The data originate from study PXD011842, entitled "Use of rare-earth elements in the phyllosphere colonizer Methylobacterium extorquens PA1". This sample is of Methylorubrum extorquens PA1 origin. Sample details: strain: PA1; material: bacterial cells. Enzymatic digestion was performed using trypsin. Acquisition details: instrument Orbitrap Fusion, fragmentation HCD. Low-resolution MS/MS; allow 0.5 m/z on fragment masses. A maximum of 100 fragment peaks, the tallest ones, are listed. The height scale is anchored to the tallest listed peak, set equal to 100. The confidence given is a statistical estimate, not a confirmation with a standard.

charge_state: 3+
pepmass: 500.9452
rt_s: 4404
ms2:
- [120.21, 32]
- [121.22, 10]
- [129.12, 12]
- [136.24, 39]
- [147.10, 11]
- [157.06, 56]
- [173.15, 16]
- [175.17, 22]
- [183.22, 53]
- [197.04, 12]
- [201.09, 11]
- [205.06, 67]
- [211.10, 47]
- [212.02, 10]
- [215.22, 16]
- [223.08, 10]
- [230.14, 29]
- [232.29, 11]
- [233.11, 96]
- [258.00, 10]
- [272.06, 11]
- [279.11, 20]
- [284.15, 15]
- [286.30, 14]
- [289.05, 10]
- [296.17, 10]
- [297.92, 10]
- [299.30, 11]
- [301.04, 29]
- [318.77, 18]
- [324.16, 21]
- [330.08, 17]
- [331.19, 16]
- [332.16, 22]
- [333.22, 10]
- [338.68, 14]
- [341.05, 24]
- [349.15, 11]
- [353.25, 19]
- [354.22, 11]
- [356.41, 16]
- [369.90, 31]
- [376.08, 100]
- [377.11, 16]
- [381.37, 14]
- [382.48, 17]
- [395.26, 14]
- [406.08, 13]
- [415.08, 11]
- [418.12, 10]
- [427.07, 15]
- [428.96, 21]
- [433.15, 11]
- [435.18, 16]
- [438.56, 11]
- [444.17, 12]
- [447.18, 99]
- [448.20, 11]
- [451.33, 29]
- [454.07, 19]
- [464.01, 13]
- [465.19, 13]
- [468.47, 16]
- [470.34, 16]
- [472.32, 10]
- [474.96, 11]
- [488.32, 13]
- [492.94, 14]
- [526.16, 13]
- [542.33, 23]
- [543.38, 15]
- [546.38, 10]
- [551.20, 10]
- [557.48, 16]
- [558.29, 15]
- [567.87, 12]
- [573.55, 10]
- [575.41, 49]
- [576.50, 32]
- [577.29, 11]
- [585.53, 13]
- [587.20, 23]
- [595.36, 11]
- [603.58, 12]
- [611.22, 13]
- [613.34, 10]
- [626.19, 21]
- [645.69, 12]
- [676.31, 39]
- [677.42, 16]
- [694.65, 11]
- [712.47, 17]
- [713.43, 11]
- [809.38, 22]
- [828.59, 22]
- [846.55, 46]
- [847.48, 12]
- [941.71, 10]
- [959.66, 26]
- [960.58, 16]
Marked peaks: 175.17 y1, 232.29 y2, 376.08 y4, 447.18 y5, 575.41 y6, 676.31 y7, 338.68 y7^2+, 395.26 y8^2+, 846.55 y9, 959.66 y10, 585.53 y12^2+, 233.11 b2, 332.16 b3, 542.33 b5, 712.47 b7, 464.01 b9^2+, 157.06 y1-H2O, 205.06 a2, 377.11 y4 isotope, 448.20 y5 isotope, 677.42 y7 isotope, 847.48 y9 isotope, 960.58 y10 isotope
Likeliest peptide: TMVPLIGLTQAGSGR
Estimated confidence: 99%
Elemental formula: C64H113N19O20S; Calculated monoisotopic mass: 1499.8130 Da; Precursor mass error: +0.5 ppm; Intensity explained: 39%; Bond coverage: 11 of 14; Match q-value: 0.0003; Organism: Methylorubrum extorquens